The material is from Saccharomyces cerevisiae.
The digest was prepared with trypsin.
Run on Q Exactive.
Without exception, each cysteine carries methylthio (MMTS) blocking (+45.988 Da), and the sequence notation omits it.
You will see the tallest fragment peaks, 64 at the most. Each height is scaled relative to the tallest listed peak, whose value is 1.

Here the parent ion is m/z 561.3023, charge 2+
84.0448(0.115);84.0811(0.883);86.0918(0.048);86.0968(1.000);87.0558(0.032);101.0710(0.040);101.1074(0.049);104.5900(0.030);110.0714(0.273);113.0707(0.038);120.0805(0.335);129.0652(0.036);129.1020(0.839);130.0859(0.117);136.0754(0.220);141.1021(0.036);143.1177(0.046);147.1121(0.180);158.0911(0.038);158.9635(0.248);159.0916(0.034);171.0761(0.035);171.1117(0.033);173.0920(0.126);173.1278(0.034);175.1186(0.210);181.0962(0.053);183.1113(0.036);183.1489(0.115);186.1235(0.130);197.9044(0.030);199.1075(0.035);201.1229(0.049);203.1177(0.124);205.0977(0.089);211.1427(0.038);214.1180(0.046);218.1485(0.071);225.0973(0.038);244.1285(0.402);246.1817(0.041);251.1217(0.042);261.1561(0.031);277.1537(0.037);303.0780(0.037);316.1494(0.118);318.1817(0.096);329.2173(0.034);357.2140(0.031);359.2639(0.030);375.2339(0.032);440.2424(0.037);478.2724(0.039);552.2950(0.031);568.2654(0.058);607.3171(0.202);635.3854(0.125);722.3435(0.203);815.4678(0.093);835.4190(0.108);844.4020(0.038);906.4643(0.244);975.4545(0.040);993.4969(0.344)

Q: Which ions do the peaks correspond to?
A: y1 +R 175.1186; y4 +VFG 478.2724; y5 +E 607.3171; y6 +D 722.3435; y7 +L 835.4190; y8 +A 906.4643; y9 +S 993.4969; y1-NH3 158.0911; b2-NH3 199.1075; a1 101.1074; precursor-H2O(2+) 552.2950; immonium E-H2O 84.0448; immonium K-NH3 84.0811; immonium L/I 86.0968; immonium F 120.0805

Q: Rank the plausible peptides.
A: KSALDEVFGR
Confidence: 99%

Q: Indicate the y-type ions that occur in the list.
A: y1, y4, y5, y6, y7, y8 and y9.

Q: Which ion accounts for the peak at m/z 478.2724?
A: m/z 478.2724: y4, the last 4 residues (VFGR), charge 1+.